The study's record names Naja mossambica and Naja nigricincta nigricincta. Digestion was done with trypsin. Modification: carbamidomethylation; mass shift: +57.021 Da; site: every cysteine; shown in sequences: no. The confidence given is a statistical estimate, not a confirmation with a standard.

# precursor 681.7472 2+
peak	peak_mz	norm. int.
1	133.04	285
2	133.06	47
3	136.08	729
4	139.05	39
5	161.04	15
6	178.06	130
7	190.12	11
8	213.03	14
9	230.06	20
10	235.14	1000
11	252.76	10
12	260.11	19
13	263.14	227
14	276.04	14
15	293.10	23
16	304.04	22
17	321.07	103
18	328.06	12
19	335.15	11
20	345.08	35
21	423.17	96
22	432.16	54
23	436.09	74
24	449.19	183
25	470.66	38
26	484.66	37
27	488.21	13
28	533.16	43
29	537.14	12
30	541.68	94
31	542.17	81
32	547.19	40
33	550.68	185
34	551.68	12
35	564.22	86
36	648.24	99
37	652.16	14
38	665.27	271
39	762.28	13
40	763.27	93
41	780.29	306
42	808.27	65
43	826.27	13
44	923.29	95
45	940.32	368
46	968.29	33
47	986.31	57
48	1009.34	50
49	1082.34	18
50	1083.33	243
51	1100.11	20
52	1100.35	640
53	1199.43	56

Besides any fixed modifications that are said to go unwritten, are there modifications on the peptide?
Yes. Present: deamidation on N5.

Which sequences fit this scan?
YVCCN(deam)TDRCN
Certainty: near certain, 99%
Alternatives: none

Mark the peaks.
y1 = 133.06; y2 = 293.10; y3 = 449.19; y4 = 564.22; y5 = 665.27; y6 = 780.29; y7 = 940.32; y7^2 = 470.66; y8 = 1100.35; y8^2 = 550.68; y9 = 1199.43; b2 = 263.14; b3 = 423.17; y3-NH3 = 432.16; y4-NH3 = 547.19; y5-NH3 = 648.24; y6-H2O = 762.28; y6-NH3 = 763.27; y7-NH3 = 923.29; y8-H2O = 1082.34; y8-NH3 = 1083.33; y8-H2O^2 = 541.68; y8-NH3^2 = 542.17; a2 = 235.14; int VC = 260.11; int CC = 321.07; int CCN(deam) = 436.09; int N(deam)TDR = 488.21; int CCN(deam)T = 537.14; imm C(cam) = 133.04; imm Y = 136.08